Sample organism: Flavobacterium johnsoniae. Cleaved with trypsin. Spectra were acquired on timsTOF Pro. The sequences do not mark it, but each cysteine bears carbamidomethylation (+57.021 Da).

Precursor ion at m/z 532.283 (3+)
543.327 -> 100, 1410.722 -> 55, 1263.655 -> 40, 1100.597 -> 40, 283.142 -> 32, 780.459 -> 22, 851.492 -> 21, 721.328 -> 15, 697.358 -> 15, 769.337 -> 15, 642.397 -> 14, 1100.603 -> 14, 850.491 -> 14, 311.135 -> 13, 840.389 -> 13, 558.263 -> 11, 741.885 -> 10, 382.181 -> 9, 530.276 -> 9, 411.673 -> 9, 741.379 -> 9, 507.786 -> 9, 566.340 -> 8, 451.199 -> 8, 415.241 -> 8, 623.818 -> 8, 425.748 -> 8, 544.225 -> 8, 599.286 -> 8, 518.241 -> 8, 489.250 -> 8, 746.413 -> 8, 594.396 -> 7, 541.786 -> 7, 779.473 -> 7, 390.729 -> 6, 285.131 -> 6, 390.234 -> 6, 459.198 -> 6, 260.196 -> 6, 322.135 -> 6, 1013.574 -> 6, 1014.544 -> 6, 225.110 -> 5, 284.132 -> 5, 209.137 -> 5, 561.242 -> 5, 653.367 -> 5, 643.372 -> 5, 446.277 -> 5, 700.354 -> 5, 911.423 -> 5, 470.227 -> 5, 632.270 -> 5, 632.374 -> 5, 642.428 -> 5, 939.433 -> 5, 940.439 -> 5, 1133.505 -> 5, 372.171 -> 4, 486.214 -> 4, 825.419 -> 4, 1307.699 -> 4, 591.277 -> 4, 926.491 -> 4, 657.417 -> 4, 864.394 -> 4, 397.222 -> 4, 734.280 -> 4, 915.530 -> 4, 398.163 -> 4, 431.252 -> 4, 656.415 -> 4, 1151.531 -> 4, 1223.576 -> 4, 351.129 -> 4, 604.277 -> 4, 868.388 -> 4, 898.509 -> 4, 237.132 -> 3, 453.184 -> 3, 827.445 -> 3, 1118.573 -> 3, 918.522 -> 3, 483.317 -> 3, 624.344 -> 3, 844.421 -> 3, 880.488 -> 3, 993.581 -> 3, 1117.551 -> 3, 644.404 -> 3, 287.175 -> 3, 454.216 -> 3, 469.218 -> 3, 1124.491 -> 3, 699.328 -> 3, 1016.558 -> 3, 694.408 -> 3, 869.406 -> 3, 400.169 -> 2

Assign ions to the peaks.
| m/z | ion |
|---|---|
| 260.196 | y2 +IK |
| 446.277 | y3 +W |
| 543.327 | y4 +P |
| 642.397 | y5 +V |
| 390.234 | y6^2+ +H |
| 850.491 | y7 +A |
| 425.748 | y7^2+ |
| 1013.574 | y8 +Y |
| 1100.597 | y9 +S |
| 1263.655 | y10 +Y |
| 1410.722 | y11 +F |
| 741.379 | y12^2+ +A |
| 541.786 | y9-18^2+ |
| 623.818 | y10-17^2+ |
| 697.358 | y11-17^2+ |
| 397.222 | int. PWI |
| 459.198 | int. SYAH |
| 741.885 | y12^2+ 13C |

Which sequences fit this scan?
1) LAFYSYAHVPWIK | 99%

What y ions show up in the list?
y2, y3, y4, y5, y6, y7, y8, y9, y10, y11 and y12.

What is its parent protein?
Coproporphyrinogen-III oxidase (BKM63_13640, A0A1J7CPH7), residues 237 to 249; number of other genes with the same peptide: 1.

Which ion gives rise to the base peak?
m/z 543.327 corresponds to y4, i.e. the last 4 residues (PWIK), charge 1+.